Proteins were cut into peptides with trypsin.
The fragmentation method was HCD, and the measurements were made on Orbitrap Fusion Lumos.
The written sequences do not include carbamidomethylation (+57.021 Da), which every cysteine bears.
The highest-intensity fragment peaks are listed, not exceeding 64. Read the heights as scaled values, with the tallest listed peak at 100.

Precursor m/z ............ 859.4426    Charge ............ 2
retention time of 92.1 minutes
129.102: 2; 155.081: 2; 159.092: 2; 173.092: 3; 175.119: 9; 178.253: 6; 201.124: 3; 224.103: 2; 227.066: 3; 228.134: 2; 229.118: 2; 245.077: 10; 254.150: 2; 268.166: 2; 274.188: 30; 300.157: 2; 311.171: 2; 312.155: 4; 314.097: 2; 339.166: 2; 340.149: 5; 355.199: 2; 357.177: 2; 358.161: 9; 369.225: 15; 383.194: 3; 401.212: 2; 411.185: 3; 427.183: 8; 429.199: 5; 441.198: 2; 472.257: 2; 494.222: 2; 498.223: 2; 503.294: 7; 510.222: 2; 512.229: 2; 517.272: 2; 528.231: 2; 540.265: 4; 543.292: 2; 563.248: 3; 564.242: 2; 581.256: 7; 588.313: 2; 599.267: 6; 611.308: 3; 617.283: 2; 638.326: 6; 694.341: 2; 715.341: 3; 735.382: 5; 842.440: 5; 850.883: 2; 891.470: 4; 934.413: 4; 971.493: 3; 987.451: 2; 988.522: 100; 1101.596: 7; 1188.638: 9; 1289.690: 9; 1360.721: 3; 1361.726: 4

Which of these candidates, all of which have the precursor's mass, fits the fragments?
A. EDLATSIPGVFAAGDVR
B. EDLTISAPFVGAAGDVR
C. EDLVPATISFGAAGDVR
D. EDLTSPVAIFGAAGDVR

A (EDLATSIPGVFAAGDVR). A count of matched b and y ions gives 15 for A, 9 for B, 7 for C and 7 for D.

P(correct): 0.99
Assigned peaks:
- 155.08: int PG
- 173.09: int AT
- 175.12: y1
- 201.12: int SI
- 227.07: b2-H2O
- 229.12: int DL
- 245.08: b2
- 254.15: int PGV
- 268.17: int IPG
- 274.19: y2
- 300.16: int DLA
- 340.15: b3-H2O
- 355.20: int SIPG
- 358.16: b3
- 411.19: b4-H2O
- 429.20: b4
- 472.26: int PGVFA
- 512.23: b5-H2O
- 517.27: y5
- 543.29: int PGVFAA
- 588.31: y6
- 599.27: b6-H2O
- 617.28: b6
- 735.38: y7
- 891.47: y9
- 971.49: y10-NH3
- 988.52: y10
- 1101.60: y11
- 1188.64: y12
- 1289.69: y13
- 1360.72: y14
- 1361.73: y14+i
Likely co-fragmented peptide: EAGVLFIAYDPGDPPR, charge 2, m/z 858.94; its peaks: b4 357.18, y3 369.23, y6 638.33, y9 987.45